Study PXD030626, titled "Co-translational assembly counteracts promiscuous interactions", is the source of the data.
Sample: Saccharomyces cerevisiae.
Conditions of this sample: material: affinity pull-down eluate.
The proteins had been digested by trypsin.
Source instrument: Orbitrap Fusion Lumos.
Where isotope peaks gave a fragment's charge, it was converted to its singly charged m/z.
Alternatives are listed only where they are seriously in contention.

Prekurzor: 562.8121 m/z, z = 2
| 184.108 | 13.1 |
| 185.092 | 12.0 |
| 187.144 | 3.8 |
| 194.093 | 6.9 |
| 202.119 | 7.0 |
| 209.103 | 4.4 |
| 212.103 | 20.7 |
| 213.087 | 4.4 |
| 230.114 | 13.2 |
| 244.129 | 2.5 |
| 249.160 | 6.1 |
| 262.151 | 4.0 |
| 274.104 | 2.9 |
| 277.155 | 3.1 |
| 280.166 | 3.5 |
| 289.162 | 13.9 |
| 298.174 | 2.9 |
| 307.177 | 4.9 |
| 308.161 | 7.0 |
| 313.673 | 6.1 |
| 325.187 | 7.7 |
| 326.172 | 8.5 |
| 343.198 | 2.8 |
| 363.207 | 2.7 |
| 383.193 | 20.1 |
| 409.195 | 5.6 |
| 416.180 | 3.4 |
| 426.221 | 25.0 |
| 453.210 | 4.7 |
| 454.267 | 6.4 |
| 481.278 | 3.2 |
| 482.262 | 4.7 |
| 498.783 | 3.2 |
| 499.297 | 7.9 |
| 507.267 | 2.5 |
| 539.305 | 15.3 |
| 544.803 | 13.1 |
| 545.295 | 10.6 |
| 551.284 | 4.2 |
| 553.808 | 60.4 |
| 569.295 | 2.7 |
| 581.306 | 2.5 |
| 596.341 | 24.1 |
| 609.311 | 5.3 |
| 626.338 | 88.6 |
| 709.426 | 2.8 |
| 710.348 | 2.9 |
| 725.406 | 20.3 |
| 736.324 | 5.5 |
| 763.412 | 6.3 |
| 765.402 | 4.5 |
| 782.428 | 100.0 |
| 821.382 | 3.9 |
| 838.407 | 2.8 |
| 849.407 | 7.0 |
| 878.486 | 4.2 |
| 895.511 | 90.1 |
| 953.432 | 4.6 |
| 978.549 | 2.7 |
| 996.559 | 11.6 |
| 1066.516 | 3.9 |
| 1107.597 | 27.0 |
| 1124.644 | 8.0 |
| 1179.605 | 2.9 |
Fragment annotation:
202.119  a2
212.103  b2-H2O
213.087  b2-NH3
230.114  b2
244.129  internal GVS
289.162  y2
313.673  y5++
325.187  b3-H2O
326.172  b3-NH3
343.198  b3
363.207  y6++
383.193  b4-NH3
409.195  y3-NH3
426.221  y3
481.278  b5-H2O
482.262  b5-NH3
498.783  y9++
539.305  y4
553.808  precursor-H2O++
569.295  b6-NH3
609.311  y5-NH3
626.338  y5
725.406  y6
765.402  y7-NH3
782.428  y7
878.486  y8-NH3
895.511  y8
978.549  y9-H2O
996.559  y9
Best match: QTLGVSIHNR
Chance of being right: 99%
PTMs: none; Elemental formula: C47H81N17O15; Mass error: -0.1 ppm; Explained intensity: 71%; Bonds covered: 8 of 9; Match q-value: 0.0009; From protein: Nucleoporin NUP82 (NUP82, P40368); Observed mass: 1123.610 Da